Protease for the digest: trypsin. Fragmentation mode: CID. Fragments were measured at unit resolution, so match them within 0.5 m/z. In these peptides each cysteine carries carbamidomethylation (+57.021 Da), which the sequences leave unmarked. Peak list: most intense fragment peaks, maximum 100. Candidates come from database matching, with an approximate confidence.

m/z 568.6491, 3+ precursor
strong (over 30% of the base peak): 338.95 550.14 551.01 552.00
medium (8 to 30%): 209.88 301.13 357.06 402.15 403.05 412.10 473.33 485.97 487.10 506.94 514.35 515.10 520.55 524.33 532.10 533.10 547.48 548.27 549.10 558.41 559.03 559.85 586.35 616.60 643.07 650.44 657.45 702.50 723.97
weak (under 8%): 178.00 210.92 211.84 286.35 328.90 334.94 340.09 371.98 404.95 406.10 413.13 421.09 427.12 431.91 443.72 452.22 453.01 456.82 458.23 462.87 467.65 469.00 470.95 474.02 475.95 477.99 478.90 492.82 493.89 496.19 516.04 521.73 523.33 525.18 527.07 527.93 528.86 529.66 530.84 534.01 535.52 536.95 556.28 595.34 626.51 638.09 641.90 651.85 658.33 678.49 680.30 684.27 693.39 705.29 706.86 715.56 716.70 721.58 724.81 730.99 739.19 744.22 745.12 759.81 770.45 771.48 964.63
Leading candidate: GSIFSNIGSALALATGPK
Confidence: 0.99
Mods: none
Molecular formula: C76H126N20O24
Theoretical neutral mass: 1702.9254 Da
Precursor error: +0.1 ppm
Backbone bonds with an ion: 8 of 17
Order not fixed by the main ion series: G1-I3, S5-N6, I7-L11, G16-K18
Annotation:
m/z 301.13: y3
m/z 402.15: y4
m/z 473.33: y5
m/z 524.33: b11^2+
m/z 550.14: y12^2+
m/z 559.85: b12^2+
m/z 586.35: y6
m/z 616.60: b13^2+
m/z 643.07: b14-18^2+
m/z 650.44: y14^2+
m/z 657.45: y7
m/z 658.33: y7 M+1
m/z 702.50: b15^2+
m/z 723.97: y15^2+